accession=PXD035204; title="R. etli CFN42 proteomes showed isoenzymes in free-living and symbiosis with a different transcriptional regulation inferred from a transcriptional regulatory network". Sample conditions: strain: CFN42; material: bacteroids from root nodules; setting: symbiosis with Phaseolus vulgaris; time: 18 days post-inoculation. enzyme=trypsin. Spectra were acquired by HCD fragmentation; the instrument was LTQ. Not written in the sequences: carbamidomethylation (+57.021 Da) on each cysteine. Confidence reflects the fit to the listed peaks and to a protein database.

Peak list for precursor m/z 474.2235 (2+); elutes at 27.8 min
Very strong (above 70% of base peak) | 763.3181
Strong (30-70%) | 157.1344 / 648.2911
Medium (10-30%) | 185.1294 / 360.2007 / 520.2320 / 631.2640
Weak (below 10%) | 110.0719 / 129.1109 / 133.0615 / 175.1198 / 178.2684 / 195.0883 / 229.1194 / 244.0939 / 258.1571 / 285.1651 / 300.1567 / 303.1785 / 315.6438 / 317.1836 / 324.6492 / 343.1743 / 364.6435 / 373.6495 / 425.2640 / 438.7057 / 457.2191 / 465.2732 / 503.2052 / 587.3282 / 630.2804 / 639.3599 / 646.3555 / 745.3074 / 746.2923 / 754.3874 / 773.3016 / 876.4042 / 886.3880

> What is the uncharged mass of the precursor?
946.432 Da = 2 × (m/z − 1.00728).

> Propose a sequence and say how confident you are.
#1 ALDQCGQR | 99%

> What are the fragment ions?
175.12 y1; 303.18 y2; 360.20 y3; 520.23 y4; 648.29 y5; 324.65 y5(2+); 763.32 y6; 876.40 y7; 438.71 y7(2+); 185.13 b2; 300.16 b3; 343.17 y3-NH3; 503.21 y4-NH3; 631.26 y5-NH3; 745.31 y6-H2O; 746.29 y6-NH3; 373.65 y6-NH3(2+); 157.13 a2; 229.12 int LD; 244.09 int DQ

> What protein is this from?
Beta-D-galactosidase protein (lacZ2, Q2K3X6), residues 677 to 684.

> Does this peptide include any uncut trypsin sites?
No site was missed.

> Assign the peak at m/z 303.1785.
m/z 303.1785 is identified as y2, representing the last 2 residues (QR), charge 1+.

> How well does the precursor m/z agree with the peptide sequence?
Theoretical m/z = 474.2218, thus error = +3.6 ppm.